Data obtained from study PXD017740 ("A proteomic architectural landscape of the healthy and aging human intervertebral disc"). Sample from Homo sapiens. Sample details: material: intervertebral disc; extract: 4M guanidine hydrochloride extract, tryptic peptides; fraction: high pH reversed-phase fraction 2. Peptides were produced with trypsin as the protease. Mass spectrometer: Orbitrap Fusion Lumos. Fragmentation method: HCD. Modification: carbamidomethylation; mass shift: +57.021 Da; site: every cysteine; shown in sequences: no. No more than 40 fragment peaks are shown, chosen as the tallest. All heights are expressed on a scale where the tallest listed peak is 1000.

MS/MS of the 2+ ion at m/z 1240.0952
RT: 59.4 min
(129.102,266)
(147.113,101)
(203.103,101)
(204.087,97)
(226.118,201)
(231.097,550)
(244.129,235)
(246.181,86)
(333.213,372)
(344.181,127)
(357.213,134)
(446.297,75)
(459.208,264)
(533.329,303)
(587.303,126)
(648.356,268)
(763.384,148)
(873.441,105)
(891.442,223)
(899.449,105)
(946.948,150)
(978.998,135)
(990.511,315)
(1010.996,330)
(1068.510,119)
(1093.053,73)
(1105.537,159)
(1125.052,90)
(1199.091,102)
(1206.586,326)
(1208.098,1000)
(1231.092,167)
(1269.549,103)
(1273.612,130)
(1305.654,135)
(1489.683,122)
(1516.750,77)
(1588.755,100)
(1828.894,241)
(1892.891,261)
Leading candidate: TEIDKPSQM[+15.9949]QVTDVQDN[+0.9840]SISVK
Confidence: 98%
Modifications: oxidation on M9 and deamidation on N17
Chemical formula: C102H171N27O42S
Theoretical neutral mass: 2478.1796 Da
Mass error: -1.5 ppm
Explained intensity: 92%
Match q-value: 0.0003
Source protein: Fibronectin (FN1, P02751)
Residues: 1631-1652
Protein's organism: Homo sapiens
Observed mass: 2478.176 Da
Residues the ladder does not order: T1-E2, P6-Q8, M9-Q10
Interpreted peaks:
mz,ion
147.113,y(1)
246.181,y(2)
333.213,y(3)
446.297,y(4)
533.329,y(5)
648.356,y(6)
763.384,y(7)
891.442,y(8)
990.511,y(9)
1105.537,y(10)
1206.586,y(11)
1305.654,y(12)
1892.891,y(17)
946.948,y(17)^2
1010.996,y(18)^2
1068.510,y(19)^2
1125.052,y(20)^2
231.097,b(2)
344.181,b(3)
459.208,b(4)
587.303,b(5)
899.449,b(8)
1273.612,b(11)
1489.683,b(13)
1588.755,b(14)
129.102,y(1)-H2O
1516.750,y(14)-CH4SO
1828.894,y(17)-CH4SO
978.998,y(18)-CH4SO^2
1093.053,y(20)-CH4SO^2
203.103,a(2)
1208.098,precursor-CH4SO^2
1231.092,precursor-H2O^2
244.129,internal DK
357.213,internal IDK